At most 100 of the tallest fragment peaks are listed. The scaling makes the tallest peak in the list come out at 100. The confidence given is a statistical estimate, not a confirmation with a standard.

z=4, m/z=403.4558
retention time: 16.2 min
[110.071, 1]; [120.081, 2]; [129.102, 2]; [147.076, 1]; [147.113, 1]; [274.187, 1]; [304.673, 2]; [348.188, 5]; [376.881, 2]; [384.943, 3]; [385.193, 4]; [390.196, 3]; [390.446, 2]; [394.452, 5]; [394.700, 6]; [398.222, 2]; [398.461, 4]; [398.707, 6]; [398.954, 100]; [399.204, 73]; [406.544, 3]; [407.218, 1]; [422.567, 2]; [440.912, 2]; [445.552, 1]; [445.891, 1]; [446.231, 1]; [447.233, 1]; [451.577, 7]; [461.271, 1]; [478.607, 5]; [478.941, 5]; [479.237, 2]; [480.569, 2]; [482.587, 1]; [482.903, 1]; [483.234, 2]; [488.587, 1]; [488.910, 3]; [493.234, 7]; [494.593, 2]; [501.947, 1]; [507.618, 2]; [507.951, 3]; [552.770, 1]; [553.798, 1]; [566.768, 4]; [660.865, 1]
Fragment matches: 110.071: imm H, 120.081: imm F, 129.102: y1-H2O+, 147.113: y1+, 304.673: y5++, 348.188: y3+, 376.881: y9+++, 398.222: int(HFI), 398.954: precursor-H2O++++, 399.204: precursor-NH3++++, 422.567: y10+++, 451.577: y11+++, 461.271: y4+, 488.910: b12+++, 493.234: b8-H2O++, 494.593: y12+++, 566.768: b9-H2O++
Candidate: EESHLNRHFISNK, 98%
Elemental formula: C69H107N23O22; Precursor mass error: -1.2 ppm; Matched intensity: 73%; Neutral mass: 1609.794 Da

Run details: Sample conditions: run type: standard. The spectra were recorded with HCD fragmentation. Source: synthetic peptides.